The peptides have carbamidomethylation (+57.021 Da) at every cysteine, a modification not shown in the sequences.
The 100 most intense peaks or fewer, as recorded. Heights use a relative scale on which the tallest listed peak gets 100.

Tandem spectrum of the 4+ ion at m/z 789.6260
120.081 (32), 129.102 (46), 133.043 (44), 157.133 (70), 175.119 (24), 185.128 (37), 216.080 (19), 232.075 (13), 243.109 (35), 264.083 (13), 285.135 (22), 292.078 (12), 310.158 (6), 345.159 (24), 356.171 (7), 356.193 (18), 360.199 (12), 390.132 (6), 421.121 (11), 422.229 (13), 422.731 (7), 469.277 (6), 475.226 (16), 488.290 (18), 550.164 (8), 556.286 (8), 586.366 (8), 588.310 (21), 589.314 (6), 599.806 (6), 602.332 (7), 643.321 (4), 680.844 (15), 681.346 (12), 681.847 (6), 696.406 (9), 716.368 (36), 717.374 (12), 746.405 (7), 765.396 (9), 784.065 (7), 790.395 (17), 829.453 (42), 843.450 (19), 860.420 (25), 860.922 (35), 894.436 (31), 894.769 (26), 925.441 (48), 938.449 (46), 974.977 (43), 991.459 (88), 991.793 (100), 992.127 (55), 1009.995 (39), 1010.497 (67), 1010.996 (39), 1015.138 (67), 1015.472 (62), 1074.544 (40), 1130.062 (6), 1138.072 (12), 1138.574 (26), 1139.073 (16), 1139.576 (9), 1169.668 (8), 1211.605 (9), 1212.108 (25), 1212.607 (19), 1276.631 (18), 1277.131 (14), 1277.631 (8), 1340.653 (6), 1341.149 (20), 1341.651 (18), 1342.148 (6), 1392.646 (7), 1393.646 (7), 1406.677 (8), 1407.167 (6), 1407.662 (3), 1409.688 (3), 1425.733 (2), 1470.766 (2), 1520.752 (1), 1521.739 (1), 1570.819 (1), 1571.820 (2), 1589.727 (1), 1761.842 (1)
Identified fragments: 175.119: y1 +R | 586.366: y5 | 746.405: y6 +C | 843.450: y7 +P | 422.229: y7^2+ | 680.844: y11^2+ | 860.420: y14^2+ +LMD | 1009.995: y17^2+ +AVE | 716.368: y18^3+ +K | 1138.072: y19^2+ +Q | 1211.605: y20^2+ +F | 1340.653: y22^2+ +EE | 185.128: b2 +LA | 345.159: b3 +C | 1589.727: y13-NH3 | 157.133: a2 | 390.132: int MEE | 421.121: int CME | 550.164: int CMEE | 120.081: imm(F) | 133.043: imm(C(cam)) | 422.731: y7^2+ isotope | 681.346: y11^2+ isotope | 681.847: y11^2+ 2nd isotope | 860.922: y14^2+ isotope | 1010.497: y17^2+ isotope | 1010.996: y17^2+ 2nd isotope | 1138.574: y19^2+ isotope | 1139.073: y19^2+ 2nd isotope | 1139.576: y19^2+ 3rd isotope | 1212.108: y20^2+ isotope | 1212.607: y20^2+ 2nd isotope
Likeliest peptide: LACMEEFQKAVELMDRTEMPCQALVR [confident, 99%]
Molecular formula: C132H219N37O42S5
From protein: Cytoskeleton-associated protein 5 (CKAP5, Q14008)
Species: Homo sapiens
Residues whose order the peaks leave open: L1-A2, A10-E12, L13-D15, R16-M19, Q22-V25

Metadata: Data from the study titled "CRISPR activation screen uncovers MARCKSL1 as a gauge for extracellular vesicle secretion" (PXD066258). The biological material was derived from Homo sapiens. Digestion enzyme: trypsin. The fragmentation method was HCD.